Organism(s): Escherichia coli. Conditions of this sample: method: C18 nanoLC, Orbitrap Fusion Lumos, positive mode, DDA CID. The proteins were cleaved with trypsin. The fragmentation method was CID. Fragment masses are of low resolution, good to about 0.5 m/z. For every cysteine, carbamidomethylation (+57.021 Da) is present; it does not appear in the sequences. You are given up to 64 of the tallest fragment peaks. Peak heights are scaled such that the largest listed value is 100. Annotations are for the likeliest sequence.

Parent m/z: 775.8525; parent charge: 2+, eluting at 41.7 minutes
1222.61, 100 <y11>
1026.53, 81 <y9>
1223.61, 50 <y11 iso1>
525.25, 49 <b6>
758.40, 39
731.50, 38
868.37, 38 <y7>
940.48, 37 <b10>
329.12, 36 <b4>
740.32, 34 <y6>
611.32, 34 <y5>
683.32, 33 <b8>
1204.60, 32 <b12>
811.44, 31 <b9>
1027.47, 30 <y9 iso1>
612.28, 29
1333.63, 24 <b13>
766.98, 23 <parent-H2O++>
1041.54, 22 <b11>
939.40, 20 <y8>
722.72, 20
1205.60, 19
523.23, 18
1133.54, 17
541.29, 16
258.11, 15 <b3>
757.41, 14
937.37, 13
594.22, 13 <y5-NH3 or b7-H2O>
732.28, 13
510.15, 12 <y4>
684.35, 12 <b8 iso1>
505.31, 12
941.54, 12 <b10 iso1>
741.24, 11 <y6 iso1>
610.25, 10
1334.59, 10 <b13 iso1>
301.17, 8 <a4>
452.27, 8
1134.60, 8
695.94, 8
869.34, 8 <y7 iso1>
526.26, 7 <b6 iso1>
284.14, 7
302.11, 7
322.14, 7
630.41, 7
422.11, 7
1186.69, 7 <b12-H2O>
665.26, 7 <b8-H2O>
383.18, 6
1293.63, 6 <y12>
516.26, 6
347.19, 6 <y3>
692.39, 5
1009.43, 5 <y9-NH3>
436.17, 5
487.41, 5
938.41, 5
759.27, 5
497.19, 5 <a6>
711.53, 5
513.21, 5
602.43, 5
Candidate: ADAAPVSAQETYEQA (0.99)
Elemental formula: C65H99N17O27
Calculated monoisotopic mass: 1549.6896 Da
Precursor mass error: +0.5 ppm
Share of listed intensity explained: 69%
Backbone bonds with an ion: 10 of 14
Protein match: Uncharacterized protein YggE (yggE, P0ADS7)
Protein positions: 204-218
Stretches of unproven order: A1-A3, P5-V6, Q14-A15